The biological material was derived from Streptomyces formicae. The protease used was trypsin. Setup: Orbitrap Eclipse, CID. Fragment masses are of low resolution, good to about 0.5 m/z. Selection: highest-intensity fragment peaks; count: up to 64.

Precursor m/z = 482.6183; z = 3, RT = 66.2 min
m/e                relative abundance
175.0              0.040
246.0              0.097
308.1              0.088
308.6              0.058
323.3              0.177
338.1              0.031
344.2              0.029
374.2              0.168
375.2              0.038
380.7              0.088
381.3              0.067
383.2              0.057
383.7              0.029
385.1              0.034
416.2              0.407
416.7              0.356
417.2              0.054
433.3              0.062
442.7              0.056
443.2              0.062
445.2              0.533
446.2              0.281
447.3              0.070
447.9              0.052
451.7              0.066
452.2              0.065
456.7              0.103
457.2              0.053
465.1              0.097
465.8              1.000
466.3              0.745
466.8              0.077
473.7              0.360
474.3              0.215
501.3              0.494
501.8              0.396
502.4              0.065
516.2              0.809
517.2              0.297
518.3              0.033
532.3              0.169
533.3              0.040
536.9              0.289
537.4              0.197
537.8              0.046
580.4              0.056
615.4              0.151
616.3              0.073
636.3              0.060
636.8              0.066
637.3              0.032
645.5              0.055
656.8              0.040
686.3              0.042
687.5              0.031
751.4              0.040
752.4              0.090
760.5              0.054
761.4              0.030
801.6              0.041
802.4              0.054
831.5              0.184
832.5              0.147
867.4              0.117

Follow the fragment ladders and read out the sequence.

The precursor sits at m/z 482.6183 with charge 3+, so the neutral mass is 1444.833 Da.

y ladder as read from the C-terminus, with water plus a proton (19.018) as the base:
y1 175.0: +156.0 = R
y2 246.0: +71.0 = A
y3 374.2: +128.2 = Q
y4 445.2: +71.0 = A
y5 516.2: +71.0 = A
y6 615.4: +99.2 = V
y7 686.3: +70.9 = A
The last y ion falls 759.5 short of MH+, which corresponds to a gap, not read here

b-ion ladder, read starting at the N-terminus, from a single proton (1.007):
b1 433.3: +432.3 = Q with the terminal +304.21
b2 532.3: +99.0 = V
b3 645.5: +113.2 = L/I
b4 760.5: +115.0 = D
b5 831.5: +71.0 = A

The sequence assigned to this spectrum is [TMTpro]-QVLDAVAAQAR, and its computed mass is 1444.832 Da. These steps cannot tell L from I.

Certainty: secure
What each peak is: y1 = 175.0, y2 = 246.0, y6^2 = 308.1, b3^2 = 323.3, y3 = 374.2, y3 iso1 = 375.2, b4^2 = 380.7, b5^2 = 416.2, b1 = 433.3, y4 = 445.2, b6-18^2 = 456.7, b6^2 = 465.8, b7^2 = 501.3, y5 = 516.2, y5 iso1 = 517.2, b2 = 532.3, b2 iso1 = 533.3, b8^2 = 536.9, y6 = 615.4, y6 iso1 = 616.3, b3 = 645.5, y7 = 686.3, b4 = 760.5, b4 iso1 = 761.4, b5 = 831.5